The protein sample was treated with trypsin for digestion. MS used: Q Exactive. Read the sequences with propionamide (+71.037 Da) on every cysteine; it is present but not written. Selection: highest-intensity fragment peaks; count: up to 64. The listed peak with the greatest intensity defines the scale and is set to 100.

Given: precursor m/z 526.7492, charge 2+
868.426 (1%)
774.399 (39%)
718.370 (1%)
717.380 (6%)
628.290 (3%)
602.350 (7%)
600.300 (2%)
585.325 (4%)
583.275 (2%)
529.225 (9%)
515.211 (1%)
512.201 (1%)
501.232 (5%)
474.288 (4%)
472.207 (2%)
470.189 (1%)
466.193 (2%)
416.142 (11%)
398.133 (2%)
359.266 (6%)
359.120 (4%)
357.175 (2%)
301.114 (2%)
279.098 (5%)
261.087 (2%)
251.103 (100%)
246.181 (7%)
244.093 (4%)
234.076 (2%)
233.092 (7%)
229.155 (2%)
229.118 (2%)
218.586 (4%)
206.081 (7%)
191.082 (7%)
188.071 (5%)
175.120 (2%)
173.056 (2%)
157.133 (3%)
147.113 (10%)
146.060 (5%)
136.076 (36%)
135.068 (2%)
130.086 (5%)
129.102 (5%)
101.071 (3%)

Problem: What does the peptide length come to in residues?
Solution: It contains 9 residues.

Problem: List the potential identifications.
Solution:
- DYGDQDLVK (prob. 99%)

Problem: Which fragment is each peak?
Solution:
101.07	imm(Q)
129.10	y1-18
130.09	y1-17
136.08	imm(Y)
147.11	y1
173.06	int(GD)
229.12	int(DL)
229.16	y2-17
244.09	int(DQ)
246.18	y2
251.10	a2
261.09	b2-18
279.10	b2
301.11	int(GDQ)
357.18	int(QDL)
359.12	int(DQD)
359.27	y3
416.14	int(GDQD)
472.21	int(DQDL)
474.29	y4
585.33	y5-17
602.35	y5
717.38	y6
774.40	y7

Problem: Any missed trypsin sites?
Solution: There are none.

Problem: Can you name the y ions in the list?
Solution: y1, y2, y3, y4, y5, y6 and y7.